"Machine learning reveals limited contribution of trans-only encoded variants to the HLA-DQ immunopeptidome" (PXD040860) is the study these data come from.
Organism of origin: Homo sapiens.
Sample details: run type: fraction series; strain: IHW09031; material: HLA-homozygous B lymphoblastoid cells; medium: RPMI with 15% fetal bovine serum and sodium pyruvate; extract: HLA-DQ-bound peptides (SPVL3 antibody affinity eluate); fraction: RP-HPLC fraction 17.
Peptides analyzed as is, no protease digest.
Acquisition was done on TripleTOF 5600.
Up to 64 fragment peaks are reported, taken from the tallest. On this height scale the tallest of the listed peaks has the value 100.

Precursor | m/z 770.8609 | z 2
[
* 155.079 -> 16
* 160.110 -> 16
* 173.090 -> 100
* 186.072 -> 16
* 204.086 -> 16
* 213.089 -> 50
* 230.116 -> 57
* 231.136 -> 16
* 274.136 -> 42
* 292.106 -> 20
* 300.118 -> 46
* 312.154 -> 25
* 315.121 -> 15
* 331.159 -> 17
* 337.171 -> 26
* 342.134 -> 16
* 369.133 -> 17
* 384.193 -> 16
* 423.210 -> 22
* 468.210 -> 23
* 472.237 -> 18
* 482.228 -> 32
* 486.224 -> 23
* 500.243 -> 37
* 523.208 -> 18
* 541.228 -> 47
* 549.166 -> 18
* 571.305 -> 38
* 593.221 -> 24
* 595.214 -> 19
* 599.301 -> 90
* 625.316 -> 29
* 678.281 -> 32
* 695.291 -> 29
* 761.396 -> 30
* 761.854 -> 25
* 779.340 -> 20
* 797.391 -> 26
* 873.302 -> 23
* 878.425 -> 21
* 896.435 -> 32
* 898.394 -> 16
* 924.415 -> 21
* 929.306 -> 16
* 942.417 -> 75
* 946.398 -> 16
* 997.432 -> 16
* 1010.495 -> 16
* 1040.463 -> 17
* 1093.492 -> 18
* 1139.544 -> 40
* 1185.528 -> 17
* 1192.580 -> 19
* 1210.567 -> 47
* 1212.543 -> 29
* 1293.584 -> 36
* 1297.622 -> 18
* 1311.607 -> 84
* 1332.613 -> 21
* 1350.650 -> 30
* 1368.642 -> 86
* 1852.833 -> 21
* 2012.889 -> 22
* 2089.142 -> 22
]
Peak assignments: 173.090 -> y2 +PG, 230.116 -> y3 +G, 331.159 -> y4 +T, 942.417 -> y10, 312.154 -> b3 +VPD, 486.224 -> b5 +SS, 599.301 -> b6 +L, 896.435 -> b9 +PAE, 1010.495 -> b10 +N, 1139.544 -> b11 +E, 1210.567 -> b12 +A, 1311.607 -> b13 +T, 1368.642 -> b14 +G, 155.079 -> y2-H2O, 384.193 -> y5-H2O, 924.415 -> y10-H2O, 1212.543 -> y13-NH3, 468.210 -> b5-H2O, 878.425 -> b9-H2O, 1192.580 -> b12-H2O, 1293.584 -> b13-H2O, 1350.650 -> b14-H2O, 571.305 -> a6, 761.854 -> prec-H2O^2, 213.089 -> int. PD, 300.118 -> int. PDS, 500.243 -> int. PDSSL, 541.228 -> int. PAENE
Assignment: VPDSSLPAENEATGPG [0.99]
Modifications: none | Chemical formula: C64H101N17O27 | Calculated mass: 1539.7053 Da | Bonds covered: 9 of 15 | Measured neutral mass: 1539.707 Da